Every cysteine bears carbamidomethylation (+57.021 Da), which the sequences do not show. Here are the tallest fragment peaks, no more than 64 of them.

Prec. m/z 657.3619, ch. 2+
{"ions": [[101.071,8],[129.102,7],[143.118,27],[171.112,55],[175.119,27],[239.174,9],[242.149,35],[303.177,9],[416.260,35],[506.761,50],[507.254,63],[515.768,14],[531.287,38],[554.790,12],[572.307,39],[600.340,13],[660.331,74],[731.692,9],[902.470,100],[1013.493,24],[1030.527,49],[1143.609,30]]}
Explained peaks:
902.470,y6
660.331,y5
507.254,y7-NH3^2
171.112,b2
506.761,y7-H2O^2
1030.527,y7
572.307,y8^2
531.287,y4
416.260,y3
242.149,int. IQ
1143.609,y8
143.118,a2
175.119,y1
1013.493,y7-NH3
515.768,y7^2
303.177,y2
101.071,Q immonium
Hits: {"VAIQK[GG]EDLQR": 0.99}
Elemental formula: C55H96N18O19
Monoisotopic mass: 1312.7099 Da
Cleavages seen: 8 of 9
Protein: Ras GTPase-activating protein 3 (Rasa3, Q60790)
Position in protein: 95-104
Species: Mus musculus
Measured neutral mass: 1312.709 Da
Residues whose order the peaks leave open: V1-A2

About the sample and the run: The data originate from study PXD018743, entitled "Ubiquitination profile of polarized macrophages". Source organism: Mus musculus. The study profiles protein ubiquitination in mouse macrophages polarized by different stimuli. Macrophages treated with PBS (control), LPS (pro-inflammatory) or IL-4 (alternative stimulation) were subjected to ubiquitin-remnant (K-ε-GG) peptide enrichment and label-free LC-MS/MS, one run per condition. Experimental condition: material: macrophages; treatment: lipopolysaccharide; extract: K-ε-GG ubiquitin remnant peptide enrichment. Peptides were produced with trypsin as the protease. Acquisition: HCD on Q Exactive.